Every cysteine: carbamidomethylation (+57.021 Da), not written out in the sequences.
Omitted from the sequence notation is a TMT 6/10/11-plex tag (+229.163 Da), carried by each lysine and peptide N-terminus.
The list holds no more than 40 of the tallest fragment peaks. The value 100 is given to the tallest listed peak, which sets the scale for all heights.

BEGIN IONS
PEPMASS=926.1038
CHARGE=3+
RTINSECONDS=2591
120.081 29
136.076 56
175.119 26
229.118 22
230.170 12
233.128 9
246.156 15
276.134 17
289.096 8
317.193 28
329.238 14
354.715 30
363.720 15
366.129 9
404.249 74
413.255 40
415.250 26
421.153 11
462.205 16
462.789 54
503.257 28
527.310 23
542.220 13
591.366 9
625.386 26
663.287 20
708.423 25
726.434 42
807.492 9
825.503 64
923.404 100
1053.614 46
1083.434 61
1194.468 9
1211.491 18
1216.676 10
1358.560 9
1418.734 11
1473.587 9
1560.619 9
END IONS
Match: NAPITVVEYSDFQCPYCGEAAR
Certainty: very strong
Monoisotopic mass: 2775.2835 Da | Matched intensity: 75% | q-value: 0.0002 | Neutral mass: 2775.290 Da
Explained peaks: y1 175.119; y2 246.156; y3 317.193; y5 503.257; y6 663.287; y8 923.404; y8^2+ 462.205; y9 1083.434; y9^2+ 542.220; y10 1211.491; y11 1358.560; y12 1473.587; y13 1560.619; b2 415.250; b4 625.386; b5 726.434; b6 825.503; b8 1053.614; b9 1216.676; b11 1418.734; y10-NH3 1194.468; b5-H2O 708.423; b6-H2O 807.492; int. VE 229.118; int. FQ 276.134; int. QC 289.096; int. YSD 366.129; int. CPY 421.153; F immonium 120.081; Y immonium 136.076; intact tag 230.170

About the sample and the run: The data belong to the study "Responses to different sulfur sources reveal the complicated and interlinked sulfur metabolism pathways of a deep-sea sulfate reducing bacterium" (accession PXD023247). This one is from Oceanidesulfovibrio marinus. Sample conditions: run type: fraction series; strain: CS1; material: cells. Enzyme used for proteolysis: trypsin. Fragmentation by HCD; spectra measured on Q Exactive Plus.